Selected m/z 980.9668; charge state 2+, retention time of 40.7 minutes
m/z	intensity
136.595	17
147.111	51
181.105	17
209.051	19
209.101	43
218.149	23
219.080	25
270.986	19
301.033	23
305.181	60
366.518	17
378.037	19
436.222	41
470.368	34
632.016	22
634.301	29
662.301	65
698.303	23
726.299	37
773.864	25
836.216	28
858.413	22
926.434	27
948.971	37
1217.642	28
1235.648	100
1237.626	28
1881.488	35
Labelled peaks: 147.11 y1; 218.15 y2; 219.08 b2; 305.18 y3; 436.22 y4; 662.30 b7-CH4SO; 698.30 a7; 726.30 b7; 926.43 y9; 948.97 parent-CH4SO 2+; 1217.64 y12-H2O; 1235.65 y12
What it could be: {"AM[+15.9949]GGQQHPVLGNYGVMSAK": "probable"}
Error: -5.3 ppm
Intensity explained: 57%
Cleavages seen: 7 of 18
Organism: Nitrospira moscoviensis
Observed mass: 1959.919 Da

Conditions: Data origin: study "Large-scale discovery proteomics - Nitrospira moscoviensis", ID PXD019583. The sample originates from Nitrospira moscoviensis. The sample: run type: fraction series; strain: M-1; genome: NZ_CP011801.1; material: cells; medium: NOB mineral salts medium with nitrite; setting: membrane bioreactor, steady state; extract: soluble protein fraction, high pH reversed-phase fractionated; fraction: high pH fraction 6. Digestion of the proteins employed trypsin. The instrument was Q Exactive.